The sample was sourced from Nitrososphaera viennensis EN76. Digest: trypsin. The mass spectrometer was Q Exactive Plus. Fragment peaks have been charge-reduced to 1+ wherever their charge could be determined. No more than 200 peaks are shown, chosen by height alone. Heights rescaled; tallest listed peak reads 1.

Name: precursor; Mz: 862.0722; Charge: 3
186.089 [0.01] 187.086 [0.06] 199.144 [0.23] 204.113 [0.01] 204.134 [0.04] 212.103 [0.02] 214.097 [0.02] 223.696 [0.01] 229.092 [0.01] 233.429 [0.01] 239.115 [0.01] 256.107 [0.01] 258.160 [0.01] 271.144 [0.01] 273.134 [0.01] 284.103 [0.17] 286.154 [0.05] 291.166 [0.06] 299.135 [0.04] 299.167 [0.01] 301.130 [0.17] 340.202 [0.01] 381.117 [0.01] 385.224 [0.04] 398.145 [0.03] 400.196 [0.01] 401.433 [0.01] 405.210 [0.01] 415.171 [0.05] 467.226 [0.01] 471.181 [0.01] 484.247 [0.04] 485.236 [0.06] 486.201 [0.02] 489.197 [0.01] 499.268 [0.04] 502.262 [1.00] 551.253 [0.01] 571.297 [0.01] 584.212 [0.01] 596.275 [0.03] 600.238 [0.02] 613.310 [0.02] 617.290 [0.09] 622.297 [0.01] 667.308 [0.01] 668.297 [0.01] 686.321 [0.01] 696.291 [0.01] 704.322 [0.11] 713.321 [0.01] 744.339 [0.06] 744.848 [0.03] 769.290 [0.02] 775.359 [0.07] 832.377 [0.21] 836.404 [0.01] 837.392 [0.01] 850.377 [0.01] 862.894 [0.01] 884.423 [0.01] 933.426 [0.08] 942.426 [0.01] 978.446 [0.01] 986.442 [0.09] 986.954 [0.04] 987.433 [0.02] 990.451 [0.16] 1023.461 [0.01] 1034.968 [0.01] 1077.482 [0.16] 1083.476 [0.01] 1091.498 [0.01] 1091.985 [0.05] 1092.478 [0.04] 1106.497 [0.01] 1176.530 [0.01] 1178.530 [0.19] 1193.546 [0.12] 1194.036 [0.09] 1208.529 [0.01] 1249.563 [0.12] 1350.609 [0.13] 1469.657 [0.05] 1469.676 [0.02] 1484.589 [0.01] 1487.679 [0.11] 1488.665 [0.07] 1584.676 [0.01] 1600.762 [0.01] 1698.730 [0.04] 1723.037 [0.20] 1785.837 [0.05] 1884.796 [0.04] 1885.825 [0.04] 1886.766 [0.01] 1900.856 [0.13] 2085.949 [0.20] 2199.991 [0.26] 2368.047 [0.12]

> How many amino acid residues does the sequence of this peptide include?
It contains 26 residues.

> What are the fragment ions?
mz,ion
186.089,NA internal
199.144,b2
204.134,y2
212.103,PN internal
229.092,NN internal
239.115,HT internal
258.160,VW-CO internal
273.134,WN-CO internal
286.154,VW internal
291.166,y3
299.135,PNS internal
301.130,WN internal
385.224,b3
400.196,VWN internal
405.210,y4
415.171,WNN internal
484.247,y5-H2O
485.236,y5-NH3
499.268,b4
502.262,y5
613.310,b5
617.290,y6
704.322,y7
744.339,y16++
775.359,y8
832.377,y9
836.404,y18++
884.423,y19-H2O++
933.426,y10
942.426,y20-NH3++
990.451,y11
1034.968,y22-NH3++
1077.482,y12
1091.498,y23-H2O++
1091.985,y23-NH3++
1092.478,y23-NH3++ iso1
1178.530,y13
1193.546,y24++
1249.563,y14
1350.609,y15
1469.657,y16-H2O
1487.679,y16
1600.762,y17
1785.837,y19
1900.856,y20
2085.949,y22
2199.991,y23
2368.047,y24-H2O

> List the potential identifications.
VVWNNADNAIHTATSGTGASDPNSGK
Est. probability: 99%

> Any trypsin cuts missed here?
Missed cleavages: none.

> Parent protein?
Putative blue (Type 1) copper domain protein (NVIE_027550, A0A060HVG4), residues 102 to 127.